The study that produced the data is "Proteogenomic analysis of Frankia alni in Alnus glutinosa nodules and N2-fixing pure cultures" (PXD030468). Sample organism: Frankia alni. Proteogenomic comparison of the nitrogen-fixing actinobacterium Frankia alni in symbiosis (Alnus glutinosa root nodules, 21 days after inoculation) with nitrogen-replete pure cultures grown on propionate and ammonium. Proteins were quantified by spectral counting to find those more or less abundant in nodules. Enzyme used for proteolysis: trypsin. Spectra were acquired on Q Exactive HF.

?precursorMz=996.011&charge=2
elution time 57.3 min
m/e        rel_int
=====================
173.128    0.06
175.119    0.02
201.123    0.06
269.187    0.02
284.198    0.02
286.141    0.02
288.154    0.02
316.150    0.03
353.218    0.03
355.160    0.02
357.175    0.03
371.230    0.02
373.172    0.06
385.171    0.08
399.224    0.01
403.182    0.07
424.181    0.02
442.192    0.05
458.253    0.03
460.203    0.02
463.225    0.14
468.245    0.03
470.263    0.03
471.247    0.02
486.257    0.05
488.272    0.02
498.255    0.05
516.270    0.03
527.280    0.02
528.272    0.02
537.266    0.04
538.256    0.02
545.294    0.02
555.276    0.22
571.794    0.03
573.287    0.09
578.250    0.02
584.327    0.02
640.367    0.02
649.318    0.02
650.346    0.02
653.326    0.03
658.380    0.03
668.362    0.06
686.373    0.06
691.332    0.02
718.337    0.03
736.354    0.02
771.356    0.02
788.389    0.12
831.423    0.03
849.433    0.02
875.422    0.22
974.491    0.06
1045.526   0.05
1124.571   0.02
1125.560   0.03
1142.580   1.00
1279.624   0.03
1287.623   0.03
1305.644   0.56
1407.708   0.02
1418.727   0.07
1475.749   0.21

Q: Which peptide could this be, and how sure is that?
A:
#1 SISDLGIYPAVSPLDSNSR [confident, 99%]

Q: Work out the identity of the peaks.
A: 173.128: a2; 175.119: y1; 201.123: b2; 284.198: LGI internal; 286.141: DLG internal; 288.154: b3; 316.150: ISD internal; 373.172: SDLG internal; 385.171: b4-H2O; 399.224: DLGI internal; 403.182: b4; 463.225: y4; 488.272: a5; 498.255: b5-H2O; 516.270: b5; 545.294: a6; 555.276: b6-H2O; 571.794: y11++; 573.287: b6; 578.250: y5; 653.326: y12++; 658.380: a7; 668.362: b7-H2O; 686.373: b7; 691.332: y6; 771.356: y7-NH3; 788.389: y7; 831.423: b8-H2O; 849.433: b8; 875.422: y8; 974.491: y9; 1045.526: y10; 1124.571: y11-H2O; 1125.560: y11-NH3; 1142.580: y11; 1287.623: y12-H2O; 1305.644: y12; 1418.727: y13; 1475.749: y14